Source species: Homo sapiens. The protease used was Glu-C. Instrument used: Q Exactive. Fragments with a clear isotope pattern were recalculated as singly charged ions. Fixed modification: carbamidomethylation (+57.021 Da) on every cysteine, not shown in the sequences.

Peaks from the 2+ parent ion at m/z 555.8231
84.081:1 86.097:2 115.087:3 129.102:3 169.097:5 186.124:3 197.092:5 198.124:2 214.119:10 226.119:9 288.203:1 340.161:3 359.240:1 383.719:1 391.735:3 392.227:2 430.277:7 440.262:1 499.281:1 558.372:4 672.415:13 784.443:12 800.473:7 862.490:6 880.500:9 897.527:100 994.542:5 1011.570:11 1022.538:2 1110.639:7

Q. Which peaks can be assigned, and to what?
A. 288.20 [y2], 359.24 [y3], 430.28 [y4], 558.37 [y5], 672.42 [y6], 800.47 [y7], 897.53 [y8], 1011.57 [y9], 214.12 [b2], 392.23 [y7-NH3(2+)], 880.50 [y8-NH3], 994.54 [y9-NH3], 197.09 [b2-NH3], 186.12 [a2], 1110.64 [precursor], 198.12 [internal PQ-CO], 226.12 [internal PQ], 340.16 [internal NPQ], 84.08 [imm. K-NH3], 86.10 [imm. L/I]

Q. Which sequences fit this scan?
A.
1. VNPQNKAARL [99%]

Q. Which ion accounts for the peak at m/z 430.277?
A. The ion y4 accounts for m/z 430.277: the last 4 residues (AARL), charge 1+.